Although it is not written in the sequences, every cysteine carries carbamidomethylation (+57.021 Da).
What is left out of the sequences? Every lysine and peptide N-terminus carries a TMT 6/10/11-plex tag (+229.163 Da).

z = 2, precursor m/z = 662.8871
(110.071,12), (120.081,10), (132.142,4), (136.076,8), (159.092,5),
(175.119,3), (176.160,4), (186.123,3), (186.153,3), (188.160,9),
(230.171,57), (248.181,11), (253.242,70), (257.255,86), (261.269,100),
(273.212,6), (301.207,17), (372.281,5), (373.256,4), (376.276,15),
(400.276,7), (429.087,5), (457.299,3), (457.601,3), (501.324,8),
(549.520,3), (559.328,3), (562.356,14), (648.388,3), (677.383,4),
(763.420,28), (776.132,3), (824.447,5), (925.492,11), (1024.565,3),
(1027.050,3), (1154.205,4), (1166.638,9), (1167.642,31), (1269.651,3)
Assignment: AVTFDWK [confident, 99%]
PTMs: only the fixed ones | Calculated monoisotopic mass: 1323.7593 Da | Precursor error: +0.3 ppm | Intensity explained: 34% | Organism: Mytilus galloprovincialis | Neutral mass: 1323.760 Da | Order taken from the database: none
Labelled peaks:
(110.071,12) unknown, (120.081,10) immonium F, (132.142,4) unknown, (136.076,8) unknown, (159.092,5) immonium W,
(175.119,3) unknown, (176.160,4) unknown, (186.123,3) unknown, (186.153,3) unknown, (188.160,9) unknown,
(230.171,57) cleaved tag, (248.181,11) unknown, (253.242,70) unknown, (257.255,86) unknown, (261.269,100) unknown,
(273.212,6) a1, (301.207,17) b1, (372.281,5) a2, (373.256,4) unknown, (376.276,15) y1,
(400.276,7) b2, (429.087,5) unknown, (457.299,3) unknown, (457.601,3) unknown, (501.324,8) b3,
(549.520,3) unknown, (559.328,3) unknown, (562.356,14) y2, (648.388,3) b4, (677.383,4) y3,
(763.420,28) b5, (776.132,3) unknown, (824.447,5) y4, (925.492,11) y5, (1024.565,3) y6,
(1027.050,3) unknown, (1154.205,4) unknown, (1166.638,9) unknown, (1167.642,31) unknown, (1269.651,3) unknown

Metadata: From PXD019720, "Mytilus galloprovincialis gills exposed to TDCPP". The sample is from Mytilus galloprovincialis. Experimental condition: run type: fraction series; material: gills; mixed conditions: control, solvent control (acetone) and TDCPP 10 µg/L at 7 and 28 days; extract: high pH reversed-phase peptide fraction; fraction: fraction 7. The protein sample was treated with trypsin for digestion. These spectra were measured on LTQ Orbitrap Elite.